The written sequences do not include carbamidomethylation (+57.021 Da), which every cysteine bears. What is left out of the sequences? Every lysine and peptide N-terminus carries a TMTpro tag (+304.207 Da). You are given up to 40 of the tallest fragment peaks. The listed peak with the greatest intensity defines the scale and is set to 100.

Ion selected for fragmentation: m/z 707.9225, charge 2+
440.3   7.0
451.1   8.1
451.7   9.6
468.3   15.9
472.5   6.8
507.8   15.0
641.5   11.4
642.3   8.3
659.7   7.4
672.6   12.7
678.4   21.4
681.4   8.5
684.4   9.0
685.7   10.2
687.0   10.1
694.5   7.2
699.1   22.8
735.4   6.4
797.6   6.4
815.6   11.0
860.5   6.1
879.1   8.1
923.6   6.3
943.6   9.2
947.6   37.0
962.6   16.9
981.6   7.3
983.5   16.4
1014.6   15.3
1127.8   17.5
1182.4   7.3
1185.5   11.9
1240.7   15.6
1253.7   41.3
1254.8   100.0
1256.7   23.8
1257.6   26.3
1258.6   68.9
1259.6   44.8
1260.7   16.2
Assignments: y4 at 472.5 | y7 +FIQ at 860.5 | y8 +S at 947.6 | b1 +Y at 468.3 | b4 +SFI at 815.6 | b5 +Q at 943.6 | b6 +A at 1014.6 | b7 +L at 1127.8 | b8 +I at 1240.7 | b3-H2O at 684.4 | b4-H2O at 797.6 | a1 at 440.3 | precursor-H2O²⁺ at 699.1
Ranked matches:
* YSFIQALIR (confidence 99%)
Theoretical neutral mass: 1413.8305 Da; Precursor error: -0.0 ppm; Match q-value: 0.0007; Organism: Mus musculus; Measured neutral mass: 1413.830 Da

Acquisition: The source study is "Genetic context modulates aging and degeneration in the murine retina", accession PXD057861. Material from Mus musculus was analysed. Sample details: material: retina; mixed conditions: nine mouse strains at 4, 12 and 18 months, both sexes, plus pooled carrier channel. Cleavage enzyme: trypsin. Acquisition details: instrument Orbitrap Eclipse, fragmentation CID. MS2 resolution: low (0.5 m/z tolerance).